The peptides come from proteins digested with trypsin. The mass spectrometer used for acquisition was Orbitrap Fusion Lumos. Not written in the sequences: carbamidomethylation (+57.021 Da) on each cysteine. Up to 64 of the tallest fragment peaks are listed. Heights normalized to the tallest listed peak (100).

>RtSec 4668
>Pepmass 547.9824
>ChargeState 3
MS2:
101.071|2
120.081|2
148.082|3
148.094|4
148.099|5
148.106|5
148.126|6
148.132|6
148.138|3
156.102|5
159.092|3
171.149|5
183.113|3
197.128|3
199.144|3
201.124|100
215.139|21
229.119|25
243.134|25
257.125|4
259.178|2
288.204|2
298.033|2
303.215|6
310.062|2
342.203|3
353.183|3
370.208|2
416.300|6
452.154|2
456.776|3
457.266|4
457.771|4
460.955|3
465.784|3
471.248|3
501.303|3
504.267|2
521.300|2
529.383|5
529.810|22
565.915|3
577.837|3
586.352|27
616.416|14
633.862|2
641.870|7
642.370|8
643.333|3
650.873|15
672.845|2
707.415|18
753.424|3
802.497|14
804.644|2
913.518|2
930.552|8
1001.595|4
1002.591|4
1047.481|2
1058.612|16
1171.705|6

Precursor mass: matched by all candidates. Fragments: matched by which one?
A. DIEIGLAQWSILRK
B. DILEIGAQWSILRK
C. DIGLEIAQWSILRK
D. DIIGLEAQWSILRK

Candidate B, DILEIGAQWSILRK.

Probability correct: 0.99
Annotated peaks:
201.124	a_2
586.352	y_10^2
243.134	int. LE
229.119	b_2
529.810	y_9^2
215.139	int. LE-CO
707.415	y_12^2
1058.612	y_9
650.873	y_11^2
616.416	y_5
802.497	y_6
930.552	y_7
642.370	y_11-H2O^2 isotope
641.870	y_11-H2O^2
1171.705	y_10
303.215	y_2
416.300	y_3
529.383	y_4
257.125	int. GAQ
457.771	y_7-NH3^2 isotope
1002.591	y_8 isotope
1001.595	y_8
457.266	y_7-NH3^2
577.837	y_10-NH3^2
471.248	b_4
342.203	b_3
456.776	y_7-H2O^2
501.303	y_8^2
465.784	y_7^2
159.092	imm(W)
521.300	y_9-NH3^2
370.208	int. IGAQ
101.071	imm(Q)